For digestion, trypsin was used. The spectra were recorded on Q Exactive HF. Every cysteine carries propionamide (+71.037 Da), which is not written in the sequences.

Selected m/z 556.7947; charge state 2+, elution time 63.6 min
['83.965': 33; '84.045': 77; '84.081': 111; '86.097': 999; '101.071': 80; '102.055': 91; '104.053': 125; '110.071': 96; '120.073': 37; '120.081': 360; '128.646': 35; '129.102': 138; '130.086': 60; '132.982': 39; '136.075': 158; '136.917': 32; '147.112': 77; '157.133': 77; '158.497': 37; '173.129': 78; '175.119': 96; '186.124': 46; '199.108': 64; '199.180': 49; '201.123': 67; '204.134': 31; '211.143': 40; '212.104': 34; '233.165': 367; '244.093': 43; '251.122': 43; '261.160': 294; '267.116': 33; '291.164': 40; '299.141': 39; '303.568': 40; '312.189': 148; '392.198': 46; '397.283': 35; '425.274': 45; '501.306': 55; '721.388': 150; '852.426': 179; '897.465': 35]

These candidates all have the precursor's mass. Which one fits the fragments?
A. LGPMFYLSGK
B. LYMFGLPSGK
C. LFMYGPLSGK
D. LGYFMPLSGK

LFMYGPLSGK, candidate C. Match counts for b and y ions: 3 for A, 4 for B, 8 for C and 4 for D.

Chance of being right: 0.99
Assignments: 84.081: imm K-NH3 | 86.097: imm L/I | 104.053: imm M | 120.081: imm F | 129.102: y1-H2O | 130.086: y1-NH3 | 136.075: imm Y | 147.112: y1 | 173.129: internal LS-CO | 186.124: y2-H2O | 201.123: internal LS | 204.134: y2 | 211.143: internal PL | 233.165: a2 | 261.160: b2 | 291.164: y3 | 392.198: b3 | 501.306: y5 | 721.388: y7 | 852.426: y8